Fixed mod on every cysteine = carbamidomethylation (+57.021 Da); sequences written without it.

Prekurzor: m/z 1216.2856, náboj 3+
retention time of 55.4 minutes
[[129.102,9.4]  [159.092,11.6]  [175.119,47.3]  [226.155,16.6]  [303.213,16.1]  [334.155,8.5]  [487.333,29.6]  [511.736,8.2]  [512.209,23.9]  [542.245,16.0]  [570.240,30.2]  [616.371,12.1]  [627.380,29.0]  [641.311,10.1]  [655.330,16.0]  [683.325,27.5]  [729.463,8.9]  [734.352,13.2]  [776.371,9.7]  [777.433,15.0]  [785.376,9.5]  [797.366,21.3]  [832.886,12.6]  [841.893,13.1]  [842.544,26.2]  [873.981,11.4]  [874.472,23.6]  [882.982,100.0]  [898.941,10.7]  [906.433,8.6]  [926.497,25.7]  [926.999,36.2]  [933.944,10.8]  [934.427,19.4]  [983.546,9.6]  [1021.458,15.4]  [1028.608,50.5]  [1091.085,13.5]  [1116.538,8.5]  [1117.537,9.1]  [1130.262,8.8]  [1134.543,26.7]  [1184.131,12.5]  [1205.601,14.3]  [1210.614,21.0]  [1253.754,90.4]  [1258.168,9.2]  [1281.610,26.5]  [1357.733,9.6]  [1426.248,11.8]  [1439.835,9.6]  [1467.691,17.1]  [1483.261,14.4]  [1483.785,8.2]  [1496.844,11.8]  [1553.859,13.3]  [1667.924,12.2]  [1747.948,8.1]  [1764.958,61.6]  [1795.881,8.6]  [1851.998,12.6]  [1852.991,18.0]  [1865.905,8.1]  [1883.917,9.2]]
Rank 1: FNGGGHINHSIFWTNLSPNGGGEPKGELLEAIKR
How sure: 0.99
Also possible: n/a
Modified residues: none | Precursor mass error: -2.5 ppm | Backbone bonds with an ion: 21 of 33 | Organism: Homo sapiens | Order taken from the database: F1-H6, T14-N15, P18-N19, G21-E23, P24-K25, G26-E27, A31-I32
Marked peaks:
y_1: 175.119
y_2: 303.213
y_4: 487.333
y_5: 616.371
y_6: 729.463
y_7: 842.544
y_9: 1028.608
y_11: 1253.754
y_11(2+): 627.380
y_14: 1496.844
y_15: 1553.859
y_15(2+): 777.433
y_17: 1764.958
y_17(2+): 882.982
y_18: 1851.998
y_18(2+): 926.497
b_6: 570.240
b_7: 683.325
b_8: 797.366
b_9: 934.427
b_10: 1021.458
b_11: 1134.543
b_12: 1281.610
b_12(2+): 641.311
b_13: 1467.691
b_13(2+): 734.352
b_15(2+): 841.893
y_17-H2O(2+): 873.981
y_17-NH3(2+): 874.472
b_11-H2O: 1116.538
b_15-H2O(2+): 832.886
a_6: 542.245
a_7: 655.330
a_9: 906.433
parent-NH3(3+): 1210.614
internal-PK: 226.155
internal-FW: 334.155
internal-PNGGGE: 512.209
immonium W: 159.092
y_18(2+) 13C: 926.999
b_11-H2O 13C: 1117.537
y_18 13C: 1852.991

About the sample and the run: Biological source: Homo sapiens. The protein sample was treated with trypsin for digestion. Tandem mass spectra were obtained by HCD.